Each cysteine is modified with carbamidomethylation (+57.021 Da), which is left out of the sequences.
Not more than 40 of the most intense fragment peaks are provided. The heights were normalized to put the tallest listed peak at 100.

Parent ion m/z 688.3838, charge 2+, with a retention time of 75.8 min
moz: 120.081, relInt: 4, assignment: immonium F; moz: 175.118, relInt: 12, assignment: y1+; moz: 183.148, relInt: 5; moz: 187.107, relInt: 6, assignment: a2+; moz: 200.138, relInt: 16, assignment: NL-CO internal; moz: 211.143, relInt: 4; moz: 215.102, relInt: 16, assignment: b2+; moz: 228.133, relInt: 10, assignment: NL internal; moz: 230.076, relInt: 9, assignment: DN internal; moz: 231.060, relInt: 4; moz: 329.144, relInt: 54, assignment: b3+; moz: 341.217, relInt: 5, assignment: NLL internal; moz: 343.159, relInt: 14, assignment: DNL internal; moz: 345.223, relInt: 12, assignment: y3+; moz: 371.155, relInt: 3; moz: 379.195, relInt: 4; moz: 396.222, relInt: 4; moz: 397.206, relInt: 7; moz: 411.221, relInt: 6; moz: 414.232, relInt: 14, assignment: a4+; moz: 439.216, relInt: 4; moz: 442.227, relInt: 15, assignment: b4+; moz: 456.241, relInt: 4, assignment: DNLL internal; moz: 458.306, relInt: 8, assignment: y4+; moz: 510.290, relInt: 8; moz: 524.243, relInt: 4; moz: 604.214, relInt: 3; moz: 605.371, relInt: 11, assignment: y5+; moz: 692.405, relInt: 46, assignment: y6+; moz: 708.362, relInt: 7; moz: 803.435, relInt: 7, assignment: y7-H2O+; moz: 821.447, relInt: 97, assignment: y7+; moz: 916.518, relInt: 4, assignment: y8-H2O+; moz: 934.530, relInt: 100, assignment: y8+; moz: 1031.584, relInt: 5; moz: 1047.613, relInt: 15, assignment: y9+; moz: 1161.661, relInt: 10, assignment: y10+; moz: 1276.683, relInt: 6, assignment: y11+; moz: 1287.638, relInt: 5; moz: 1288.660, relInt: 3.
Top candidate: VDNLLESFLGIR
Match confidence: 0.99
Formula: C62H102N16O19; Mass error: +1.7 ppm; Cleavages seen: 10 of 11; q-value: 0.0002; Measured neutral mass: 1374.753 Da

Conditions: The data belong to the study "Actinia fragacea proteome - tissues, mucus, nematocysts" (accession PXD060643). Organism of origin: Actinia fragacea. The sample: extract: SDT buffer protein extract, trypsin digest. Peptides were generated by digestion with trypsin. Acquired on Q Exactive HF.